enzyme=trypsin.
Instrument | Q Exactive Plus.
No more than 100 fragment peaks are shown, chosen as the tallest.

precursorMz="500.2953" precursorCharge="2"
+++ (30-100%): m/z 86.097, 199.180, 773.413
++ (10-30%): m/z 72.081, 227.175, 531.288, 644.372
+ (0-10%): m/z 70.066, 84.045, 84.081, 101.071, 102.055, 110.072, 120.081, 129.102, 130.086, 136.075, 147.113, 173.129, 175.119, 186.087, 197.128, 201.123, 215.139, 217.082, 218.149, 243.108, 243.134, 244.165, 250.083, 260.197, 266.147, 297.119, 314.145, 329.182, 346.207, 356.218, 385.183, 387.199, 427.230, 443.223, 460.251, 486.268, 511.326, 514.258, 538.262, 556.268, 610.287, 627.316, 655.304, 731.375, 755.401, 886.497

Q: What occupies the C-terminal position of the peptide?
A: It is lysine (K).

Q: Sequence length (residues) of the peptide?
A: Number of residues: 9.

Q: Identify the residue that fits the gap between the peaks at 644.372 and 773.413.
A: With a residue mass of 129.043, glutamate (E) matches the gap of 129.041.

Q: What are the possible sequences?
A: {"LLELANQAK": "99%"}

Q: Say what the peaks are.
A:
84.045 imm(E-H2O)
84.081 imm(K-NH3)
86.097 imm(L/I)
101.071 imm(Q)
102.055 imm(E)
129.102 y1-H2O
130.086 y1-NH3
147.113 y1
186.087 int AN
199.180 a2
201.123 y2-NH3
215.139 int LE-CO
218.149 y2
227.175 b2
243.108 int NQ
243.134 int LE
266.147 y5++
314.145 int ANQ
329.182 y3-NH3
346.207 y3
356.218 b3
385.183 int ANQA
427.230 int LANQ
443.223 y4-NH3
460.251 y4
514.258 y5-NH3
531.288 y5
644.372 y6
755.401 y7-H2O
773.413 y7
886.497 y8

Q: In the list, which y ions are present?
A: y1, y2, y3, y4, y5, y6, y7 and y8.

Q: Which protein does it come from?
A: RNA helicase (NEZAVI_LOCUS8329, A0A9P0HB55), residues 533 to 541.

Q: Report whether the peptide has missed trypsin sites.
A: Zero missed sites.

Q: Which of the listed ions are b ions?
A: b2 and b3.